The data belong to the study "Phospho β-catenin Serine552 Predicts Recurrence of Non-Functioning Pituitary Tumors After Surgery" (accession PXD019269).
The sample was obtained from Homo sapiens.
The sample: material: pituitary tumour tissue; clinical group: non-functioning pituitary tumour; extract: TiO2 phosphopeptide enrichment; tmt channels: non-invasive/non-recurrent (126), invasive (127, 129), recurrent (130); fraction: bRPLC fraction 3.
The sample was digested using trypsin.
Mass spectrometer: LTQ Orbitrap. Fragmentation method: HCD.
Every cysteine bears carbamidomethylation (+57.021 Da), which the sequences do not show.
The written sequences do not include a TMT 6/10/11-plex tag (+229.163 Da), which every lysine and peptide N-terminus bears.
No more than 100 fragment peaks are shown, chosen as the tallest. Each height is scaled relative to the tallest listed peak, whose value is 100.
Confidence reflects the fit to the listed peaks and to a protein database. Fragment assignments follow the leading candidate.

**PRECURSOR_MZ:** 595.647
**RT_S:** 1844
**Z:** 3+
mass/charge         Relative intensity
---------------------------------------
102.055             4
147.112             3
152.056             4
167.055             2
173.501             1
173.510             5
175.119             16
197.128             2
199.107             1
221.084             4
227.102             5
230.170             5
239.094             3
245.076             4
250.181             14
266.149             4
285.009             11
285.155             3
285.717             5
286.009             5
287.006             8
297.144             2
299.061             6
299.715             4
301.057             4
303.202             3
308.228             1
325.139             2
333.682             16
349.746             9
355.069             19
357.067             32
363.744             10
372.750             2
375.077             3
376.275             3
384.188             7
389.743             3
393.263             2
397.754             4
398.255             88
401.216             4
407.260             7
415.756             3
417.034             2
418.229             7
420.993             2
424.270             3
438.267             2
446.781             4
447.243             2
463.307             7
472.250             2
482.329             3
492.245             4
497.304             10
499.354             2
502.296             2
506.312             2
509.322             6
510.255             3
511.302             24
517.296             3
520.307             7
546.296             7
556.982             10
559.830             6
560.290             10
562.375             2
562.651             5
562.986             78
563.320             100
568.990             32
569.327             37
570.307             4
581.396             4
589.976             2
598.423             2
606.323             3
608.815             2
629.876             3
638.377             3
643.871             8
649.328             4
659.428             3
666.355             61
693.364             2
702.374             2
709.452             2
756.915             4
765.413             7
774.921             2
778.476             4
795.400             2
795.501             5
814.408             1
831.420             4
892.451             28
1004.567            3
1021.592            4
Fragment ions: y(1) = 175.119, y(3) = 401.216, y(4) = 472.250, y(5)++ = 285.155, y(6) = 666.355, y(6)++ = 333.682, y(7) = 795.400, y(8) = 892.451, b(2) = 499.354, b(2)++ = 250.181, b(3) = 598.423, b(3)++ = 299.715, b(4)++ = 363.744, b(5)++ = 447.243, b(7)++ = 560.290, b(8)++ = 608.815, y(3)-NH3 = 384.188, y(6)-NH3 = 649.328, b(2)-NH3 = 482.329, b(3)-NH3 = 581.396, b(4)-NH3 = 709.452, b(5)-H3PO4 = 795.501, b(5)-H3PO4++ = 398.255, b(6)-H3PO4++ = 446.781, b(7)-H3PO4 = 1021.592, b(7)-H3PO4++ = 511.302, b(8)-H3PO4++ = 559.830, b(10)-H3PO4++ = 643.871, b(12)-H3PO4++ = 756.915, precursor-H3PO4+++ = 562.986, precursor-NH3+++ = 589.976, int PE-CO = 199.107, int PE = 227.102, int PPA = 266.149, int PEPPA = 492.245, Imm-E = 102.055, intact tag = 230.170, precursor-H3PO4+++ 13C = 563.320
Putative peptide: LRVQS(+79.97)PEPPAPER (prob. 0.99)
Elemental formula: C72[13C]4H127N21[15N]O25P
Monoisotopic mass: 1783.9185 Da
Share of listed intensity explained: 61%
Bond coverage: 10 of 12
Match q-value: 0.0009
Protein's organism: Homo sapiens
Order not fixed by the main ion series: L1-R2, P11-E12